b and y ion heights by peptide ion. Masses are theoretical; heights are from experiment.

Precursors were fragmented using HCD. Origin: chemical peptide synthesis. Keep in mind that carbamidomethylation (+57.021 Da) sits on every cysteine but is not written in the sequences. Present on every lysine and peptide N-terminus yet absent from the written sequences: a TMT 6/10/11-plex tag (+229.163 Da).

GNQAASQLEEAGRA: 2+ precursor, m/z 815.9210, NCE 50
246.156  9 y2
287.192  43 b1
303.178  43 y3
374.215  30 y4
401.235  52 b2
503.257  13 y5
529.293  100 b3
600.330  66 b4
671.367  45 b5
758.399  19 b6
886.458  14 b7
960.474  7 y9

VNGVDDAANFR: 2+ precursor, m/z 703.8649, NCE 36
175.119  26 y1
322.187  8 y2
329.239  33 b1
436.230  5 y3
443.282  14 b2
500.303  13 b3
507.267  4 y4
578.305  100 y5
599.371  15 b4
693.331  48 y6
714.398  35 b5
808.358  10 y7
829.425  64 b6
900.462  19 b7
907.427  3 y8
964.448  12 y9
971.500  16 b8
1078.491  37 y10
1085.542  17 b9

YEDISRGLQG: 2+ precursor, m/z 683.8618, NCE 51
204.098  8 y2
317.182  1 y3
393.234  21 b1
497.264  1 b6^2
522.276  22 b2
530.305  4 y5
617.337  4 y6
637.303  100 b3
730.421  11 y7
750.387  9 b4
837.419  5 b5
845.448  2 y8

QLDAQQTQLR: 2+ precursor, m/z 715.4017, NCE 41
175.119  61 y1
288.203  9 y2
358.229  69 b1
416.262  10 y3
471.313  24 b2
517.309  11 y4
586.340  100 b3
645.368  9 y5
657.377  40 b4
773.426  7 y6
785.435  44 b5
844.464  96 y7
913.494  15 b6
959.490  19 y8
1014.542  7 b7
1072.575  20 y9
1142.600  4 b8

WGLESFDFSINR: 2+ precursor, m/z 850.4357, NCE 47
175.119  100 y1
289.162  20 y2
402.246  11 y3
416.250  44 b1
473.271  60 b2
489.278  14 y4
586.355  40 b3
636.346  83 y5
715.398  46 b4
751.373  5 y6
802.430  25 b5
949.498  3 b6
985.474  6 y8
1064.525  34 b7

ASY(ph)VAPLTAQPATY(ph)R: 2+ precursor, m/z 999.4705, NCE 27
175.119  14 y1
301.207  35 b1
388.239  9 b2
418.149  9 y2
519.196  10 y3
590.233  4 y4
631.269  15 b3
687.286  100 y5
730.337  39 b4
801.375  98 b5
815.345  7 y6
886.382  19 y7
898.427  3 b6
987.430  27 y8
1011.511  26 b7
1100.514  3 y9
1112.559  4 b8
1183.596  9 b9
1197.566  64 y10
1268.604  29 y11
1311.655  48 b10
1367.672  7 y12
1479.745  4 b12
1610.702  3 y13
1697.734  7 y14

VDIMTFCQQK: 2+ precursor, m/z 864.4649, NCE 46
329.239  15 b1
376.276  11 y1
444.266  100 b2
504.334  4 y2
557.350  18 b3
632.393  1 y3
688.390  13 b4
789.438  4 b5
792.424  2 y4
936.506  1 b6

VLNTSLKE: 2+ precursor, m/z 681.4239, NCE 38
329.239  100 b1
442.323  35 b2
505.318  32 y2
517.308  25 y7^2
556.366  27 b3
607.897  27 b7^2
618.402  16 y3
657.413  16 b4
705.434  26 y4
744.445  24 b5
806.482  20 y5
857.529  18 b6
920.525  36 y6
1033.609  54 y7

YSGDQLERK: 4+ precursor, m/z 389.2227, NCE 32
266.692  16 y2^2
331.213  14 y3^2
376.276  11 y1
387.755  31 y4^2
451.785  74 y5^2
480.266  8 b2
509.298  52 y6^2
537.287  9 b3
537.809  100 y7^2
581.325  10 y8^2

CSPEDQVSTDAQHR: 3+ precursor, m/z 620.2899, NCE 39
175.119  24 y1
256.140  3 y4^2
312.178  12 y2
313.654  3 y5^2
364.178  7 y6^2
390.201  18 b1
407.694  11 y7^2
440.236  8 y3
457.228  2 y8^2
477.233  92 b2
511.274  50 y4
626.300  26 y5
703.328  59 b4
727.348  28 y6
814.380  100 y7
818.355  61 b5
913.449  20 y8
946.414  40 b6
1041.507  2 y9
1045.482  3 b7
1156.534  1 y10

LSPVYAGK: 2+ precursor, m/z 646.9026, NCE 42
343.254  100 b1
376.276  26 y1
430.286  75 b2
433.297  57 y2
504.334  49 y3
527.339  5 b3
626.407  23 b4
667.398  38 y4
766.466  7 y5
789.471  13 b5
860.508  5 b6
863.519  21 y6
917.529  1 b7
950.551  11 y7

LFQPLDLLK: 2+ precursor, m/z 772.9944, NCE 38
343.254  100 b1
376.276  71 y1
464.307  2 y6^2
489.360  30 y2
490.323  70 b2
602.444  59 y3
618.381  86 b3
715.434  3 b4
717.471  18 y4
828.518  6 b5
830.555  6 y5
927.608  63 y6
943.545  30 b6
1055.666  5 y7
1056.629  11 b7
1169.713  5 b8
1202.735  13 y8